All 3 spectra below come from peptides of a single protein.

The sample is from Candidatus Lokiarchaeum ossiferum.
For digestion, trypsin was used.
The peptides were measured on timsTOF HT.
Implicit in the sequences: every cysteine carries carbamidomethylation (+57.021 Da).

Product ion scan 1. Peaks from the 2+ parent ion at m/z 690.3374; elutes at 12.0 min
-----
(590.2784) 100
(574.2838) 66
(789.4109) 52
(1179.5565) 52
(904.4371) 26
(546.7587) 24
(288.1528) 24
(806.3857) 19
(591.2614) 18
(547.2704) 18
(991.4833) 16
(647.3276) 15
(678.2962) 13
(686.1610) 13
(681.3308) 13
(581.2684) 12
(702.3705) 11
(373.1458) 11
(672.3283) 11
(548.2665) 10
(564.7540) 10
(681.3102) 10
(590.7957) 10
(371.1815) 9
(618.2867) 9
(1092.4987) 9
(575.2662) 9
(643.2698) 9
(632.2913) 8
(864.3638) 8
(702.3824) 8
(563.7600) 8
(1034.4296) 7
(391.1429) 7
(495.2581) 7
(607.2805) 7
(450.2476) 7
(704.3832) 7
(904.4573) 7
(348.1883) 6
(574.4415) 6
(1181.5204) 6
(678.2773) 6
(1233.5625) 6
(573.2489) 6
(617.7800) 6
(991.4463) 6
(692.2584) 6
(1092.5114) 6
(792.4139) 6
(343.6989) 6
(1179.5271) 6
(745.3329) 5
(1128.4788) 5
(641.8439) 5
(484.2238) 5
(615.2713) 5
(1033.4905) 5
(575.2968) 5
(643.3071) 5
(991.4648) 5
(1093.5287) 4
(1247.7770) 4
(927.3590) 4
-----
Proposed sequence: SISTSDSKPENSK, 0.99
Peak labels:
- b3, 288.1528
- y3, 348.1883
- int. STSD, 391.1429
- y10 2+, 546.7587
- b11-H2O 2+, 564.7540
- b6-H2O, 573.2489
- y5, 574.2838
- y11-H2O 2+, 581.2684
- y11 2+, 590.2784
- b6, 591.2614
- b7, 678.2962
- p-H2O 2+, 681.3308
- y6, 702.3824
- y7, 789.4109
- b8, 806.3857
- y8, 904.4371
- y9, 991.4648
- y10, 1092.5114
- y11, 1179.5565
- b12, 1233.5625

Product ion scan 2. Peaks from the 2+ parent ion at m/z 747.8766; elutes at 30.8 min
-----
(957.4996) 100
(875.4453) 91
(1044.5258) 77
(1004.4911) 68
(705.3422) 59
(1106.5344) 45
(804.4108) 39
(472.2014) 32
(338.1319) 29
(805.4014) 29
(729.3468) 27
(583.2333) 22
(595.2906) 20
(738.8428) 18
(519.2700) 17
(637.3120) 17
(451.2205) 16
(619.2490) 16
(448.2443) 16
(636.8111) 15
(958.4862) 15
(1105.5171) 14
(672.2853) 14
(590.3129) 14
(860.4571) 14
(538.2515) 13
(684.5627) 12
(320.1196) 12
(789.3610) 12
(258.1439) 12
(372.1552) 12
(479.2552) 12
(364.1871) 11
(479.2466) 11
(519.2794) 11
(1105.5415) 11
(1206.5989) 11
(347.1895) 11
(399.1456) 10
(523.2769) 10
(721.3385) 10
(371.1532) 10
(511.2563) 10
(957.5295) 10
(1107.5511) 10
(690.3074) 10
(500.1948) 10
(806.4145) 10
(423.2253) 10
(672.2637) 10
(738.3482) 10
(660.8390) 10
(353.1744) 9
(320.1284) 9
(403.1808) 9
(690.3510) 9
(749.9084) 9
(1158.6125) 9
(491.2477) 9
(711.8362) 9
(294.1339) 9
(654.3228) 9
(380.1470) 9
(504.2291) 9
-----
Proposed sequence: SSYISPGLAQSQEK, 0.99
Peak labels:
- y2-H2O, 258.1439
- b3-H2O, 320.1284
- b3, 338.1319
- int. SYI, 364.1871
- a4, 423.2253
- b4, 451.2205
- y9 2+, 479.2552
- y4, 491.2477
- b5, 538.2515
- y12 2+, 660.8390
- y6, 690.3510
- b8, 805.4014
- y8, 860.4571
- y9, 957.4996
- b10, 1004.4911
- y10, 1044.5258
Likely interfering peptide: GETTTEAVDAATAEK (2+), giving y5 519.2794, y6 590.3129, y7 705.3422, b8 789.3610, y8 804.4108, y9 875.4453, y11 1105.5415

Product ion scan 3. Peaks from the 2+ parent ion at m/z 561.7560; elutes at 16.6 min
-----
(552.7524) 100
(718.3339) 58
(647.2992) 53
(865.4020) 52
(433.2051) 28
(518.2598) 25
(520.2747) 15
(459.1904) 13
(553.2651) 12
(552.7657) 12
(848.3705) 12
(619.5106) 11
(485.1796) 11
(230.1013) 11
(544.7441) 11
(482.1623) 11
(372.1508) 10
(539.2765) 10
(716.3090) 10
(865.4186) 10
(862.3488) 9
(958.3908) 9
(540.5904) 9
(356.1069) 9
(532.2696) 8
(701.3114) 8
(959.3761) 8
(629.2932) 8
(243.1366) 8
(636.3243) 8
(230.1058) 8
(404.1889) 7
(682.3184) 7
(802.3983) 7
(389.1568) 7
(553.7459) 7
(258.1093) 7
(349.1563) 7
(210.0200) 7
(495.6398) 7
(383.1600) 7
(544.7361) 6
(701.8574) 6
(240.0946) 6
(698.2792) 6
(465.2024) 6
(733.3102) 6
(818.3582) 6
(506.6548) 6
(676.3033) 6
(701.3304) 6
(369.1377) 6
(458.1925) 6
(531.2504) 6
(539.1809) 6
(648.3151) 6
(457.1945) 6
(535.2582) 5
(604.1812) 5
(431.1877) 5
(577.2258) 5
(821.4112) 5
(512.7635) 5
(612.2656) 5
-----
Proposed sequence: QEFAEQENK, 0.99
Peak labels:
- b2-H2O, 240.0946
- b2, 258.1093
- int. QEN, 372.1508
- y7 2+, 433.2051
- b4-NH3, 459.1904
- y4, 518.2598
- p-H2O 2+, 552.7524
- y5-H2O, 629.2932
- y5, 647.2992
- y6-NH3, 701.3114
- y6, 718.3339
- b6, 733.3102
- y7-NH3, 848.3705
- b7, 862.3488
- y7, 865.4020
- b8-H2O, 958.3908
- b8-NH3, 959.3761

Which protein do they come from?
Uncharacterized protein (NEF87_000605, A0ABY6HLE5).

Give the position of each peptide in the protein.
SSYISPGLAQSQEK (203-216), SISTSDSKPENSK (246-258), QEFAEQENK (293-301).

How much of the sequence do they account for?
Sequence coverage: 36/330 residues, 11%.